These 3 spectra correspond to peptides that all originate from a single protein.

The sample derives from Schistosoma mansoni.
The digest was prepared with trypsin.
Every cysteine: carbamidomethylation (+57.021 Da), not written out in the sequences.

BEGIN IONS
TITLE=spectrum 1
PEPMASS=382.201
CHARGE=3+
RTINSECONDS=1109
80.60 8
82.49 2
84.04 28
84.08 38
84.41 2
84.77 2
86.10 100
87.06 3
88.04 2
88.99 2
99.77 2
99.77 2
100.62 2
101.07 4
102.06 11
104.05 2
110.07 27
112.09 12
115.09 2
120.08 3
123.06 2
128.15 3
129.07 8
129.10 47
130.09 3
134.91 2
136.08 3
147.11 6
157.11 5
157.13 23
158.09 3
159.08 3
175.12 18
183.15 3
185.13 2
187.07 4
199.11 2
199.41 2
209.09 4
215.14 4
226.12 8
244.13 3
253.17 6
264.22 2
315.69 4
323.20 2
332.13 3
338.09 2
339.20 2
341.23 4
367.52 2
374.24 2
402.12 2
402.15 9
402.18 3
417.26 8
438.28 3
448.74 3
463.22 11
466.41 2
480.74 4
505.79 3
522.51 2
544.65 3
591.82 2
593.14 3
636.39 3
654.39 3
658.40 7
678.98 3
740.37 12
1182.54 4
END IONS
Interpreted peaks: {"y1 +R": 175.12, "y4 +SNS": 463.22, "y8^2": 480.74, "b2 +AL": 185.13, "b3 +R": 341.23, "b4 +P": 438.28, "y1-18": 157.11, "y1-17": 158.09, "y2-17^2": 123.06, "y7-64": 740.37, "y8-64^2": 448.74, "a2": 157.13, "immonium L/I": 86.10, "immonium N": 87.06, "immonium M": 104.05, "immonium R-17": 112.09}
Likeliest peptide: ALRPPM(ox)SNSR
Match probability: 0.95

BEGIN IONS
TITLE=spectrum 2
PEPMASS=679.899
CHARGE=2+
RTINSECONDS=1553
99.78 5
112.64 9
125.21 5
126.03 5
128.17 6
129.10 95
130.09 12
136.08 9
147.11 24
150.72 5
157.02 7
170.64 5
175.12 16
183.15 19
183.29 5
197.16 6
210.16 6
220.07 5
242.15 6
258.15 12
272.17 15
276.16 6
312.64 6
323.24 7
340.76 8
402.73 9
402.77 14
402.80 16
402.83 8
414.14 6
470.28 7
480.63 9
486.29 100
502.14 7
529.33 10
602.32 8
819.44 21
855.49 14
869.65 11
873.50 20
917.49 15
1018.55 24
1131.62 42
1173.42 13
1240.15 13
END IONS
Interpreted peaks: {"y1 +K": 147.11, "y2 +E": 276.16, "y4 +PL": 486.29, "y8": 917.49, "y9 +T": 1018.55, "y10 +L": 1131.62, "b5": 529.33, "b8 +TKD": 873.50, "y1-18": 129.10, "y1-17": 130.09, "y2-18": 258.15, "b2-18": 210.16, "b3-18": 323.24, "b8-18": 855.49}
Likeliest peptide: KVLTSTKDPLEK
Match probability: 0.99

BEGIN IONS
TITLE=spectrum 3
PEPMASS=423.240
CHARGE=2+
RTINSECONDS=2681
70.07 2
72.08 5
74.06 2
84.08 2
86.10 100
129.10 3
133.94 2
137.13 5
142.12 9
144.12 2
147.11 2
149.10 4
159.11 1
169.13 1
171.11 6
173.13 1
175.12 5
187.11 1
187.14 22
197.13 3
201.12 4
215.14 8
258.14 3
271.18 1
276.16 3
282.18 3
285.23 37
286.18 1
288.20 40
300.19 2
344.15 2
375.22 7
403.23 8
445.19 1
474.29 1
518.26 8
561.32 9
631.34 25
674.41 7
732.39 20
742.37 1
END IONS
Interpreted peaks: {"y1 +R": 175.12, "y2 +L": 288.20, "y3 +D": 403.23, "y4 +D": 518.26, "y5 +L": 631.34, "y6 +T": 732.39, "b2 +IT": 215.14, "y2-17": 271.18, "b2-18": 197.13, "a2": 187.14, "int(LDD)": 344.15, "int(TLDD)": 445.19, "immonium T": 74.06, "immonium L/I": 86.10}
Likeliest peptide: ITLDDLR
Match probability: 0.99

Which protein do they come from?
Calcyphosine/tpp, putative (C4Q2F2).

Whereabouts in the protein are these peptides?
KVLTSTKDPLEK (17-28), ALRPPMSNSR (103-112), ITLDDLR (131-137).

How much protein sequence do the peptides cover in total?
That is 29 of 208 residues, so 14%.